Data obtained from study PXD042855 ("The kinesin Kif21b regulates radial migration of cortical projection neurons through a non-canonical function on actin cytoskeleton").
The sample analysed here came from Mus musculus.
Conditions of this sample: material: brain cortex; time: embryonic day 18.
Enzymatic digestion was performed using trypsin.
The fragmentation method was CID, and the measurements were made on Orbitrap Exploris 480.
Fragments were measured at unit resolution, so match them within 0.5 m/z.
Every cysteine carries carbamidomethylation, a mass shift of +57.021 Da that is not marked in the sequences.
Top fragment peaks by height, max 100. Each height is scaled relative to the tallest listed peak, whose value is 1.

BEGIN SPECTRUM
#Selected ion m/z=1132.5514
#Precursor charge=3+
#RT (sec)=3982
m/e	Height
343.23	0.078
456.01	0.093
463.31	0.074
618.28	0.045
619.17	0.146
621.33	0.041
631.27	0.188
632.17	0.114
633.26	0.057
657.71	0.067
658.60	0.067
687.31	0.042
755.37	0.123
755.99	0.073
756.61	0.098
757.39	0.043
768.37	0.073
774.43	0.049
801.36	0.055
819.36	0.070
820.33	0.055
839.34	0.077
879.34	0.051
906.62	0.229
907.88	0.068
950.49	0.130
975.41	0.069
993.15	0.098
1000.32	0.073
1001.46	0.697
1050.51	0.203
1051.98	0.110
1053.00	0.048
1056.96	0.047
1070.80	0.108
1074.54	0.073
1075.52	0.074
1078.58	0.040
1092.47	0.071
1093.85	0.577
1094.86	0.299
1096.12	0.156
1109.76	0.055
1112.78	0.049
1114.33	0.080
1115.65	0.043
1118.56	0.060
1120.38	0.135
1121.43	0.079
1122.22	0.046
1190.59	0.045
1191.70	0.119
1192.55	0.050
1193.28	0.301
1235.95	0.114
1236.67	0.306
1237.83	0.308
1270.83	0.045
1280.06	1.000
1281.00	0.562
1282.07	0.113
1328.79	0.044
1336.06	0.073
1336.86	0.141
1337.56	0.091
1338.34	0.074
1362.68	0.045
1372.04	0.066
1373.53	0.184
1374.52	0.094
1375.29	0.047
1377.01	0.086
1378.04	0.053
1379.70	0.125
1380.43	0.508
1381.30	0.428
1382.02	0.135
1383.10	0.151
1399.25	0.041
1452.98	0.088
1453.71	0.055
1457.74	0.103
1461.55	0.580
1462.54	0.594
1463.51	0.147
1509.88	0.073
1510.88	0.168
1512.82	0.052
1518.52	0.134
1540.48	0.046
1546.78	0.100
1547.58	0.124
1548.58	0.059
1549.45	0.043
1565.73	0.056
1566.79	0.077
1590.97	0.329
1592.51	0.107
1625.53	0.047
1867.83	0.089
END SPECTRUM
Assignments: y4 at 463.31; y6 at 631.27; y7 at 768.37; y8 at 839.34; y14 at 1510.88; y14++ at 755.99; y18++ at 950.49; y19++ at 1001.46; y20++ at 1050.51; y21++ at 1093.85; y23++ at 1193.28; y24++ at 1236.67; y25++ at 1280.06; y26++ at 1336.86; y27++ at 1380.43; y28++ at 1461.55; y29++ at 1518.52; y30++ at 1546.78; b27++ at 1383.10; y28-H2O++ at 1452.98; b6-H2O at 618.28; b6-NH3 at 619.17; b11-NH3 at 1092.47; b12-H2O at 1190.59; b12-NH3 at 1191.70; b29-H2O++ at 1457.74; b12-NH3 isotope at 1192.55
Best match: QSSGLYSLSSVVSVTSSSQPVTCN[+0.9840]VAHPATNTK with an M+1 precursor
Assignment confidence: low
Other possibilities: Q[+0.9840]SSGLYSLSSVVSVTSSSQPVTCN[+0.9840]VAHPATNTK (very low); Q[+0.9840]SSGLYSLSSVVSVTSSSQ[+0.9840]PVTCNVAHPATNTK (very low)
Measured neutral mass: 3394.632 Da (M+1 peak)